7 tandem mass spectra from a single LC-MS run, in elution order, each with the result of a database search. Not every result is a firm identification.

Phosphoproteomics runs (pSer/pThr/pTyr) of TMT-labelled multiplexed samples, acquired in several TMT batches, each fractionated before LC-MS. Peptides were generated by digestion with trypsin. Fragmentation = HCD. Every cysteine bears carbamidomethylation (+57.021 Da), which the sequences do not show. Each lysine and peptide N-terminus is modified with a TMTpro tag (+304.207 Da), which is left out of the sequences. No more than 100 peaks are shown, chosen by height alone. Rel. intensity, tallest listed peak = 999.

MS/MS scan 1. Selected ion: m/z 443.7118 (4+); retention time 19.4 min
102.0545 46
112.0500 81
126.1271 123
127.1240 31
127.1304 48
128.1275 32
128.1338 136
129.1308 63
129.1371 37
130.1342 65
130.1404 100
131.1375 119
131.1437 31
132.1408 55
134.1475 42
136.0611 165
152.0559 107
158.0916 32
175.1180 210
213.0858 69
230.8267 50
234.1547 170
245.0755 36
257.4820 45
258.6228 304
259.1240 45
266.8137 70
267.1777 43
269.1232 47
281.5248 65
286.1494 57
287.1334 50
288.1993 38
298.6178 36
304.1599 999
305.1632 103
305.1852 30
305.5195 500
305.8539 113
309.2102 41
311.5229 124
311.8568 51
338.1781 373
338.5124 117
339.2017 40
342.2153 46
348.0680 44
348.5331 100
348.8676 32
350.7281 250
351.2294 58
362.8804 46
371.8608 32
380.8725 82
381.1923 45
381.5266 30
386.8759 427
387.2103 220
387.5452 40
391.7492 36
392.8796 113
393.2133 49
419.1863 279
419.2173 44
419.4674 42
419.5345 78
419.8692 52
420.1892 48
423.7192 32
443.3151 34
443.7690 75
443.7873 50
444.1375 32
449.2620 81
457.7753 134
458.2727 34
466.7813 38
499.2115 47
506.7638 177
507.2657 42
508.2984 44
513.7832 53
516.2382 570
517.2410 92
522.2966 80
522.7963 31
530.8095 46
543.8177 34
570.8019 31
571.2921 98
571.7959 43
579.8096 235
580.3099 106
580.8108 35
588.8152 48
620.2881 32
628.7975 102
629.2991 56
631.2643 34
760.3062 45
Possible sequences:
* RRT(ph)VDEDPDER | 0.99
Monoisotopic mass: 1770.8222 Da | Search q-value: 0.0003 | Residues the ladder does not order: R1-R2, V4-D5
Matched peaks: y1 175.1180 | y2 304.1599 | y3 419.1863 | y4 516.2382 | y4 2+ 258.6228 | y5 631.2643 | y6 760.3062 | b2 2+ 309.2102 | b3 3+ 266.8137 | b5 2+ 506.7638 | b5 3+ 338.1781 | b6 3+ 381.1923 | b7 2+ 628.7975 | b7 3+ 419.5345 | y1-NH3 158.0916 | y2-H2O 286.1494 | y2-NH3 287.1334 | y4-NH3 499.2115 | b3-H3PO4 2+ 350.7281 | b5-H3PO4 2+ 457.7753 | b6-H3PO4 2+ 522.2966 | b7-H3PO4 2+ 579.8096 | b7-NH3 2+ 620.2881 | precursor-H3PO4 4+ 419.2173 | int. DP 213.0858 | int. DE 245.0755 | immonium E 102.0545 | reporter 126.1271 | reporter 127.1240 | reporter 127.1304 | reporter 128.1275 | reporter 128.1338 | reporter 129.1308 | reporter 129.1371 | reporter 130.1342 | reporter 130.1404 | reporter 131.1375 | reporter 131.1437 | reporter 132.1408 | reporter 134.1475 | y4 2+ 13C 259.1240 | y2 13C 305.1632 | b5 3+ 13C 338.5124 | b3-H3PO4 2+ 13C 351.2294 | b6 3+ 13C 381.5266 | precursor-H3PO4 4+ 13C 419.4674 | b7 3+ 13C 419.8692 | b5-H3PO4 2+ 13C 458.2727 | b5 2+ 13C 507.2657 | y4 13C 517.2410 | b6-H3PO4 2+ 13C 522.7963 | b7-H3PO4 2+ 13C 580.3099 | b7-H3PO4 2+ 13C2 580.8108 | b7 2+ 13C 629.2991

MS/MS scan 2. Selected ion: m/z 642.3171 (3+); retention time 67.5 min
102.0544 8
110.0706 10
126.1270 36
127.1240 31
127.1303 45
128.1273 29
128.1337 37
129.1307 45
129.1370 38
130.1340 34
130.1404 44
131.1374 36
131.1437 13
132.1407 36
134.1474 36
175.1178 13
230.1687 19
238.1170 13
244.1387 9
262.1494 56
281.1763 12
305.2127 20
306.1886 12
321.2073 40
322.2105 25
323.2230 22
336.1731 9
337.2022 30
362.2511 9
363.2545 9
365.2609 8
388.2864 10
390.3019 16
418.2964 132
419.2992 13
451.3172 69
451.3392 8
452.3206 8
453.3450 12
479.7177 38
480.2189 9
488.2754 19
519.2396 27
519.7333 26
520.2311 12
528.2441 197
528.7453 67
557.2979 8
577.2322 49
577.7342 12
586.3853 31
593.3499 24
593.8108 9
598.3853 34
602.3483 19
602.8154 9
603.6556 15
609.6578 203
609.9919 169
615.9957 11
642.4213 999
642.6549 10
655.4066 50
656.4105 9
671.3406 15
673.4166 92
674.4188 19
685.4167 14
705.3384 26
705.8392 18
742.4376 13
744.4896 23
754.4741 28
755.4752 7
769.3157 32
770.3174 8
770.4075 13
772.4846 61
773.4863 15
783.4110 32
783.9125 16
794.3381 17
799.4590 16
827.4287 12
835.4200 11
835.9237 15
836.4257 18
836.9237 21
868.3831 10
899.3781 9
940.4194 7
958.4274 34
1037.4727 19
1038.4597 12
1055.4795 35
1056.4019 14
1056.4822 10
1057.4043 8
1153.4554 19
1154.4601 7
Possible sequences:
* LPASVPPSGS(ph)DRDSR | 0.60
* LPASVPPS(ph)GSDRDSR | 0.25
* LPASVPPSGSDRDS(ph)R | 0.10
Localization is not certain.
Matched peaks, taking the likeliest candidate: y1 175.1178 | y2 262.1494 | y9 1056.4019 | y10 1153.4554 | y10 2+ 577.2322 | b1 418.2964 | b3 586.3853 | b4 673.4166 | b5 772.4846 | y2-H2O 244.1387 | y9-H3PO4 958.4274 | y9-H3PO4 2+ 479.7177 | y10-H3PO4 1055.4795 | y10-H3PO4 2+ 528.2441 | y14-H3PO4 2+ 705.3384 | b4-H2O 655.4066 | b5-H2O 754.4741 | b13-H3PO4 2+ 783.4110 | a1 390.3019 | a5 744.4896 | precursor-H3PO4 3+ 609.6578 | intact tag 305.2127 | reporter 126.1270 | reporter 127.1240 | reporter 127.1303 | reporter 128.1273 | reporter 128.1337 | reporter 129.1307 | reporter 129.1370 | reporter 130.1340 | reporter 130.1404 | reporter 131.1374 | reporter 131.1437 | reporter 132.1407 | reporter 134.1474 | b1 13C 419.2992 | y9-H3PO4 2+ 13C 480.2189 | y10-H3PO4 2+ 13C 528.7453 | y10 2+ 13C 577.7342 | precursor-H3PO4 3+ 13C 609.9919 | b4-H2O 13C 656.4105 | b4 13C 674.4188 | y14-H3PO4 2+ 13C 705.8392 | b5-H2O 13C 755.4752 | b5 13C 773.4863 | b13-H3PO4 2+ 13C 783.9125 | y10-H3PO4 13C 1056.4822 | y9 13C 1057.4043 | y10 13C 1154.4601

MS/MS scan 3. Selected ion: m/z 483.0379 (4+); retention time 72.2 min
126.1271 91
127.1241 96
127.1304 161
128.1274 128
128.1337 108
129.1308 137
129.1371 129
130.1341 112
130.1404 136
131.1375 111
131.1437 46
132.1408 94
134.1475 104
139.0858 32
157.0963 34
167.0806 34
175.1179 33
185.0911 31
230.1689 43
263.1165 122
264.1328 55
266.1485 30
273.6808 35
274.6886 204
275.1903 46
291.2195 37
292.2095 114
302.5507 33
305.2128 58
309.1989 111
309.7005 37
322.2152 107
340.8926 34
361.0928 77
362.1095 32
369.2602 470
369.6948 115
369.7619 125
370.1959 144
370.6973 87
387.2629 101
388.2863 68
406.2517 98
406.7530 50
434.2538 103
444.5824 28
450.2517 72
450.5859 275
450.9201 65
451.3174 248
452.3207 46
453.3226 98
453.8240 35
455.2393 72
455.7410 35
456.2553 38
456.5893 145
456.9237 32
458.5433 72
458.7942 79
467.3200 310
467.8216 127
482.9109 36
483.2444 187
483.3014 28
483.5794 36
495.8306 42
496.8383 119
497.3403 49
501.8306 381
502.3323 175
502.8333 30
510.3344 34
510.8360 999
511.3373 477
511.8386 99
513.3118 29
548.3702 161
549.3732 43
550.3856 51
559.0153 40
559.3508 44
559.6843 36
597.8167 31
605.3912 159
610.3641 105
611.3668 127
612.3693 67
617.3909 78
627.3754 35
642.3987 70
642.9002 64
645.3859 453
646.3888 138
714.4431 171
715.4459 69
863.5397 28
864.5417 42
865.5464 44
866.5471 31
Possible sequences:
* KPVSPPS(ph)PK | 0.99
Monoisotopic mass: 1928.1318 Da | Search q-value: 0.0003 | Residues the ladder does not order: P2-V3, P5-S7
Matched peaks: y1 451.3174 | y2 548.3702 | y2 2+ 274.6886 | y5 2+ 455.2393 | b1 2+ 369.2602 | b3 2+ 467.3200 | b4 2+ 510.8360 | y3-H3PO4 617.3909 | y3-H3PO4 2+ 309.1989 | y4-H3PO4 714.4431 | y5-H3PO4 2+ 406.2517 | b4-H2O 2+ 501.8306 | b7-H3PO4 2+ 642.3987 | precursor-H3PO4 4+ 458.5433 | int. SP-CO 157.0963 | int. SP-H2O 167.0806 | int. SP 185.0911 | int. PPS(ph) 362.1095 | intact tag 305.2128 | reporter 126.1271 | reporter 127.1241 | reporter 127.1304 | reporter 128.1274 | reporter 128.1337 | reporter 129.1308 | reporter 129.1371 | reporter 130.1341 | reporter 130.1404 | reporter 131.1375 | reporter 131.1437 | reporter 132.1408 | reporter 134.1475 | y2 2+ 13C 275.1903 | y3-H3PO4 2+ 13C 309.7005 | b1 2+ 13C 369.7619 | y5-H3PO4 2+ 13C 406.7530 | y1 13C 452.3207 | y5 2+ 13C 455.7410 | precursor-H3PO4 4+ 13C 458.7942 | b3 2+ 13C 467.8216 | b4-H2O 2+ 13C 502.3323 | b4-H2O 2+ 13C2 502.8333 | b4 2+ 13C 511.3373 | b4 2+ 13C2 511.8386 | y2 13C 549.3732 | b7-H3PO4 2+ 13C 642.9002 | y4-H3PO4 13C 715.4459

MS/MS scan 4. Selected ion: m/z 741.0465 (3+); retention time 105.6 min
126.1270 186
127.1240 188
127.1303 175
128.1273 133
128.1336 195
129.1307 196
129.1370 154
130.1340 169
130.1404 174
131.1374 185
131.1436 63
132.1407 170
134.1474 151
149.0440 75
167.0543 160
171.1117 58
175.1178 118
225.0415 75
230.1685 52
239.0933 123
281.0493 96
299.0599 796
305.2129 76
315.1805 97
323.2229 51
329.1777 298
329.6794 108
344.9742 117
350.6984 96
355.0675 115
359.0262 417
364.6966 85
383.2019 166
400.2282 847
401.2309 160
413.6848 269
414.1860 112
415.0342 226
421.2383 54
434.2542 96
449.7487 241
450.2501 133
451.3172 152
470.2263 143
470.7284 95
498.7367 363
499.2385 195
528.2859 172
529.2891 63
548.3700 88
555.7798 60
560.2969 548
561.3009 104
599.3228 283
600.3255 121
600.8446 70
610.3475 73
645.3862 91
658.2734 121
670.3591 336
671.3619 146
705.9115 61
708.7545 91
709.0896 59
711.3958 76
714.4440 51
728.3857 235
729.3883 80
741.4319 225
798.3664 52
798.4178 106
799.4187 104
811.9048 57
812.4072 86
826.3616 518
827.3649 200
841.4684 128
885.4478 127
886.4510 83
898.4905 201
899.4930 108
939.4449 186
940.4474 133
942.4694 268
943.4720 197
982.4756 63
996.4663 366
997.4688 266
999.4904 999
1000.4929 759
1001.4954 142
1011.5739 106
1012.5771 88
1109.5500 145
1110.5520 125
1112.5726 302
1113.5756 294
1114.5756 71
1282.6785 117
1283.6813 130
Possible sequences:
* EGS(ph)PALGLLGGSQAAQPGAR | 0.99
Monoisotopic mass: 2220.1225 Da | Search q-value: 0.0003 | Residues the ladder does not order: G2-S3, P4-A5, P17-A19
Matched peaks: y1 175.1178 | y4 400.2282 | y5 528.2859 | y6 599.3228 | y7 670.3591 | y8 798.4178 | y9 885.4478 | y10 942.4694 | y11 999.4904 | y12 1112.5726 | y14 1282.6785 | b1 434.2542 | b3 658.2734 | b5 826.3616 | b6 939.4449 | b7 996.4663 | b8 1109.5500 | y4-NH3 383.2019 | b3-H3PO4 560.2969 | b5-H3PO4 728.3857 | b6-H3PO4 841.4684 | b7-H3PO4 898.4905 | b8-H3PO4 1011.5739 | a5 798.3664 | int. LG 171.1117 | intact tag 305.2129 | reporter 126.1270 | reporter 127.1240 | reporter 127.1303 | reporter 128.1273 | reporter 128.1336 | reporter 129.1307 | reporter 129.1370 | reporter 130.1340 | reporter 130.1404 | reporter 131.1374 | reporter 131.1436 | reporter 132.1407 | reporter 134.1474 | y4 13C 401.2309 | y5 13C 529.2891 | b3-H3PO4 13C 561.3009 | y6 13C 600.3255 | y7 13C 671.3619 | b5-H3PO4 13C 729.3883 | y8 13C 799.4187 | b5 13C 827.3649 | y9 13C 886.4510 | b7-H3PO4 13C 899.4930 | b6 13C 940.4474 | y10 13C 943.4720 | b7 13C 997.4688 | y11 13C 1000.4929 | y11 13C2 1001.4954 | b8-H3PO4 13C 1012.5771 | b8 13C 1110.5520 | y12 13C 1113.5756 | y12 13C2 1114.5756 | y14 13C 1283.6813

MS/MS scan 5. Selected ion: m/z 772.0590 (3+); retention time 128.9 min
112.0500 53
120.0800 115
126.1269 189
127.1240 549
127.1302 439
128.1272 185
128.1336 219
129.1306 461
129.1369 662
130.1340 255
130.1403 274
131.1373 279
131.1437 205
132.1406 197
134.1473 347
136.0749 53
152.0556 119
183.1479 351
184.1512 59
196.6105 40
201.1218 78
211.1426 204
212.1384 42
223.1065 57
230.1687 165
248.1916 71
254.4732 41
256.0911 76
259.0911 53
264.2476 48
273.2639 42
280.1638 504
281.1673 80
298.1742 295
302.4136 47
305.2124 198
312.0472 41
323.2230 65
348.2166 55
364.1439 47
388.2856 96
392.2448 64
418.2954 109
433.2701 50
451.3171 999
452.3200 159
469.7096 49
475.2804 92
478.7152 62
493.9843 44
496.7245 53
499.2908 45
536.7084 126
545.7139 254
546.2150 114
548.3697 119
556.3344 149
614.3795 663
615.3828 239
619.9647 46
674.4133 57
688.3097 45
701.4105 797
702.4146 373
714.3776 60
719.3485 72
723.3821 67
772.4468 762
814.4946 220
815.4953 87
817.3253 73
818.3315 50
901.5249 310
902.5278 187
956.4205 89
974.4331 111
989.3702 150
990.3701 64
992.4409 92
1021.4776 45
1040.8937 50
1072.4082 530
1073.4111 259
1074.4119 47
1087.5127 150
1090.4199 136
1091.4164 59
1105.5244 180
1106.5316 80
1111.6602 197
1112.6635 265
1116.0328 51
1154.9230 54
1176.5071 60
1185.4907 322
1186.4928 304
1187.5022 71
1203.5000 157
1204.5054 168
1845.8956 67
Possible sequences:
* ST(ph)EDGDTLPLSLSYK | 0.95
Monoisotopic mass: 2313.1638 Da | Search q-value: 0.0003 | Residues the ladder does not order: T2-D4, G5-D6, P9-L10
Matched peaks: y1 451.3171 | y2 614.3795 | y3 701.4105 | y4 814.4946 | y5 901.5249 | y7 1111.6602 | y7 2+ 556.3344 | b1 392.2448 | b4 817.3253 | b6 989.3702 | b7 1090.4199 | b8 1203.5000 | y6-NH3 2+ 499.2908 | b2-H3PO4 475.2804 | b4-H3PO4 719.3485 | b7-H3PO4 992.4409 | b7-H2O 1072.4082 | b8-H3PO4 1105.5244 | b8-H2O 1185.4907 | int. LP-CO 183.1479 | int. LS 201.1218 | int. LP 211.1426 | int. PLS-H2O 280.1638 | int. PLS 298.1742 | immonium Y 136.0749 | intact tag 305.2124 | reporter 126.1269 | reporter 127.1240 | reporter 127.1302 | reporter 128.1272 | reporter 128.1336 | reporter 129.1306 | reporter 129.1369 | reporter 130.1340 | reporter 130.1403 | reporter 131.1373 | reporter 131.1437 | reporter 132.1406 | reporter 134.1473 | int. LP-CO 13C 184.1512 | int. PLS-H2O 13C 281.1673 | y1 13C 452.3200 | y2 13C 615.3828 | y3 13C 702.4146 | y4 13C 815.4953 | b4 13C 818.3315 | y5 13C 902.5278 | b6 13C 990.3701 | b7-H2O 13C 1073.4111 | b7-H2O 13C2 1074.4119 | b7 13C 1091.4164 | b8-H3PO4 13C 1106.5316 | y7 13C 1112.6635 | b8-H2O 13C 1186.4928 | b8-H2O 13C2 1187.5022 | b8 13C 1204.5054

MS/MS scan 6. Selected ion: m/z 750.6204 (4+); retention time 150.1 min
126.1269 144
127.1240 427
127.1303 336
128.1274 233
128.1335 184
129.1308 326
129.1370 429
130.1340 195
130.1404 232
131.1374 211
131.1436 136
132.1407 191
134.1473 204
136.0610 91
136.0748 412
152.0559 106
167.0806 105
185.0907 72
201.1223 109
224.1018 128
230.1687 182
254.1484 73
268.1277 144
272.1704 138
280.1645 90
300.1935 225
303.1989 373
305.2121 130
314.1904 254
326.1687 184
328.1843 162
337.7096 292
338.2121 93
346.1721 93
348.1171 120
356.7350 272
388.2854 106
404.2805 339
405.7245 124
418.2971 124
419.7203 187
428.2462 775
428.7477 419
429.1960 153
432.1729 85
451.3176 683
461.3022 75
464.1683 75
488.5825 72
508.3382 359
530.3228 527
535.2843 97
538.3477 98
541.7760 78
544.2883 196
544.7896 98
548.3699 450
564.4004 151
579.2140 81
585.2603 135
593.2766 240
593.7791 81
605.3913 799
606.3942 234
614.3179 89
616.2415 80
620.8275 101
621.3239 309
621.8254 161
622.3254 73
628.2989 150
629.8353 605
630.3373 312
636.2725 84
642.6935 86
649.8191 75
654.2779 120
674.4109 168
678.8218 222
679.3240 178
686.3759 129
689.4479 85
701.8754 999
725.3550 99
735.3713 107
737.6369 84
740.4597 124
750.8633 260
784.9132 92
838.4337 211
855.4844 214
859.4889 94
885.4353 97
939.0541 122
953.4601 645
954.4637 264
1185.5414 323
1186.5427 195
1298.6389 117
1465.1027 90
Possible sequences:
* VGS(ph)PLDYSLVDLPSTNGQS(ph)PGK | 0.98
Monoisotopic mass: 2998.4587 Da | Residues the ladder does not order: Y7-D11, P13-S19
Matched peaks: y1 451.3176 | y2 508.3382 | y3 605.3913 | y3 2+ 303.1989 | y10 2+ 678.8218 | y11 2+ 735.3713 | b1 404.2805 | b2 461.3022 | b3 628.2989 | b4 725.3550 | b5 838.4337 | b6 953.4601 | y4-H3PO4 674.4109 | y4-H3PO4 2+ 337.7096 | y6-H3PO4 859.4889 | y10-H3PO4 2+ 629.8353 | y11-H3PO4 2+ 686.3759 | b3-H3PO4 530.3228 | b5-H3PO4 740.4597 | b6-H3PO4 855.4844 | b8-H2O 1185.5414 | b9-H2O 1298.6389 | int. PS-H2O 167.0806 | int. PS 185.0907 | int. SL 201.1223 | int. PLD 326.1687 | int. LVD 328.1843 | int. PSTNGQ 585.2603 | immonium Y 136.0748 | intact tag 305.2121 | reporter 126.1269 | reporter 127.1240 | reporter 127.1303 | reporter 128.1274 | reporter 128.1335 | reporter 129.1308 | reporter 129.1370 | reporter 130.1340 | reporter 130.1404 | reporter 131.1374 | reporter 131.1436 | reporter 132.1407 | reporter 134.1473 | y4-H3PO4 2+ 13C 338.2121 | y3 13C 606.3942 | y10-H3PO4 2+ 13C 630.3373 | y10 2+ 13C 679.3240 | b6 13C 954.4637 | b8-H2O 13C 1186.5427

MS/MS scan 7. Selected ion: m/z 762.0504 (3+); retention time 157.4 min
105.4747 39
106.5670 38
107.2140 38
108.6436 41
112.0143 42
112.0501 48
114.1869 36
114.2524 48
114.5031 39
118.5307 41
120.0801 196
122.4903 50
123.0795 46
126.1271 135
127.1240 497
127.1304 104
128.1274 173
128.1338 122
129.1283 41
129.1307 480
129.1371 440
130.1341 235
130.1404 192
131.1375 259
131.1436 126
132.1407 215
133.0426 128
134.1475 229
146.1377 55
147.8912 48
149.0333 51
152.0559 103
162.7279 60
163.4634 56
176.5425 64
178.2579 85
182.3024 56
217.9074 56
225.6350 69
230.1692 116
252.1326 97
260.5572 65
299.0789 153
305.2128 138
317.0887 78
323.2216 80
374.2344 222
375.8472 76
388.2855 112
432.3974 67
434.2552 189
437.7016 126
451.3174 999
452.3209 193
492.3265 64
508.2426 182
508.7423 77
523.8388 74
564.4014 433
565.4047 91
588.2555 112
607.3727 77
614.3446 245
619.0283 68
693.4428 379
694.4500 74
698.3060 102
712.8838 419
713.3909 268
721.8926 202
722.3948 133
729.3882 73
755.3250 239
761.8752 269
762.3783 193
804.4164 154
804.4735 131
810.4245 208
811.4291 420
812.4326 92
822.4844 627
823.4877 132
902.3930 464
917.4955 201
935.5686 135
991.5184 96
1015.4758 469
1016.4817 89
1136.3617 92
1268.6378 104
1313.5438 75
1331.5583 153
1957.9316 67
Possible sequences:
* S(ph)PEGFLCSSIEELK | 0.98
Monoisotopic mass: 2283.1355 Da | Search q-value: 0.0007 | Residues the ladder does not order: S1-E3, C7-S9
Matched peaks: y1 451.3174 | y2 564.4014 | y3 693.4428 | y4 822.4844 | y5 935.5686 | b3 698.3060 | b4 755.3250 | b5 902.3930 | b6 1015.4758 | y4-H2O 804.4735 | b5-H3PO4 804.4164 | b6-H3PO4 917.4955 | b9-H2O 1331.5583 | precursor-H3PO4 3+ 729.3882 | immonium F 120.0801 | immonium C(cam) 133.0426 | intact tag 305.2128 | reporter 126.1271 | reporter 127.1240 | reporter 127.1304 | reporter 128.1274 | reporter 128.1338 | reporter 129.1283 | reporter 129.1307 | reporter 129.1371 | reporter 130.1341 | reporter 130.1404 | reporter 131.1375 | reporter 131.1436 | reporter 132.1407 | reporter 134.1475 | y1 13C 452.3209 | y2 13C 565.4047 | y3 13C 694.4500 | y4 13C 823.4877 | b6 13C 1016.4817